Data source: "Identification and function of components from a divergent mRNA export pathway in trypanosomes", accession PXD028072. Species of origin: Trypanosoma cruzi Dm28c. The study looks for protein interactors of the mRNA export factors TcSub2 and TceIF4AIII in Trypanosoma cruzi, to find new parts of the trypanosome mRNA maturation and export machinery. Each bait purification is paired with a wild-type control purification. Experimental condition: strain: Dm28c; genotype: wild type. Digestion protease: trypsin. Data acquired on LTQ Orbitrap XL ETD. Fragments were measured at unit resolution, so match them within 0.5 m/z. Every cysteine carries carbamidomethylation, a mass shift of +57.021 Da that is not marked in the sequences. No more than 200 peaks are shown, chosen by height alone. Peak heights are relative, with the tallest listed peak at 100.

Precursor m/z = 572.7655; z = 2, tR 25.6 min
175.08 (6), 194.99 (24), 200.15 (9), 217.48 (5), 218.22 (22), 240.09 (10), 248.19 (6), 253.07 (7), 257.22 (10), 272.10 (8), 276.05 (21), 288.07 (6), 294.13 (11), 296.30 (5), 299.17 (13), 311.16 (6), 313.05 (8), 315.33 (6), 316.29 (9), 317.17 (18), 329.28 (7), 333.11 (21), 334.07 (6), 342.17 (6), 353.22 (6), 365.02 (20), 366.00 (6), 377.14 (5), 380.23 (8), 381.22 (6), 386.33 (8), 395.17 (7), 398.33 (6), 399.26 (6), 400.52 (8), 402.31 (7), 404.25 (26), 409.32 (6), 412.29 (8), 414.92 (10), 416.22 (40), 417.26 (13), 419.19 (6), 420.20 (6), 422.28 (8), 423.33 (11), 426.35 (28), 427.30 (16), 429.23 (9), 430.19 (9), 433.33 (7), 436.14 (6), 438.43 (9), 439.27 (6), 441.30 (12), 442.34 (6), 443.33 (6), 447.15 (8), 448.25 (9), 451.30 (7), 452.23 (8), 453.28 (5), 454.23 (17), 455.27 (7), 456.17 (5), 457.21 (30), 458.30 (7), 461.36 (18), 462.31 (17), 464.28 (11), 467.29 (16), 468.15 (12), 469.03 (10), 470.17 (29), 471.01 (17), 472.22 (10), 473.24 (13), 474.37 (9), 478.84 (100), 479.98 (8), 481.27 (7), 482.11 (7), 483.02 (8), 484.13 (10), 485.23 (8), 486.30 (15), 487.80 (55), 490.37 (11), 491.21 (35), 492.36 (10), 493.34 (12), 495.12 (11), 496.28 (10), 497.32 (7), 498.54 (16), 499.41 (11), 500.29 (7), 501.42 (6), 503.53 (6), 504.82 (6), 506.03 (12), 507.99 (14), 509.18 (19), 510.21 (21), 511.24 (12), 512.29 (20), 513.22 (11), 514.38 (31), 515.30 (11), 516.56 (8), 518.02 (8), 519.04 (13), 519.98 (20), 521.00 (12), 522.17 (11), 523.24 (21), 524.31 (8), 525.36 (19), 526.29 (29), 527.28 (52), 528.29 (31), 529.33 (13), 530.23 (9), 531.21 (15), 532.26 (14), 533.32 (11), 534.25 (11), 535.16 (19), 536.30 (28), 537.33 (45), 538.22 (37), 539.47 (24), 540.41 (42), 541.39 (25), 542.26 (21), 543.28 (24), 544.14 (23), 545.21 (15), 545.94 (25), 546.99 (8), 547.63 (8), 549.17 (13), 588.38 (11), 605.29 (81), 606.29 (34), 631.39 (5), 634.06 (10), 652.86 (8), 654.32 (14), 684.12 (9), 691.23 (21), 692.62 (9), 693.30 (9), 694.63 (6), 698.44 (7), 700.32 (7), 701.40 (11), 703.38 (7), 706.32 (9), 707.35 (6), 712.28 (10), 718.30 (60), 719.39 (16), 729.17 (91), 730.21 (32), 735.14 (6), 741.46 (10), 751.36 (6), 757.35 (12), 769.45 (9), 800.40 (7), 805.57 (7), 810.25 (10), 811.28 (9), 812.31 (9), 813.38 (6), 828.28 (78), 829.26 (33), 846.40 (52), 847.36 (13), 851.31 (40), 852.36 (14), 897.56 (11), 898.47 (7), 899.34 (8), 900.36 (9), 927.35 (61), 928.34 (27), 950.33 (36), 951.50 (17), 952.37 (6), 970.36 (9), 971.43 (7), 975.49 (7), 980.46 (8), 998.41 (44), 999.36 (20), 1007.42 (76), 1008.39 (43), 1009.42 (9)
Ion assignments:
mz,ion
194.99,b2
276.05,b3-18
294.13,b3
299.17,y3-18
317.17,y3
416.22,y4
417.26,y4 isotope
436.14,b4-18
454.23,b4
455.27,b4 isotope
531.21,y5
691.23,y6
729.17,b6
730.21,b6 isotope
810.25,b7-18
828.28,b7
829.26,b7 isotope
851.31,y7
852.36,y7 isotope
899.34,a8
927.35,b8
928.34,b8 isotope
950.33,y8
951.50,y8 isotope
998.41,b9
999.36,b9 isotope
1007.42,y9
1008.39,y9 isotope
Proposed sequence: HGVCCDVVAK
Chance of being right: 99%
Chemical formula: C46H77N15O15S2
Error: -0.0 ppm
Cleavages seen: 9 of 9
Precursor neutral mass: 1143.516 Da
Residues the ladder does not order: none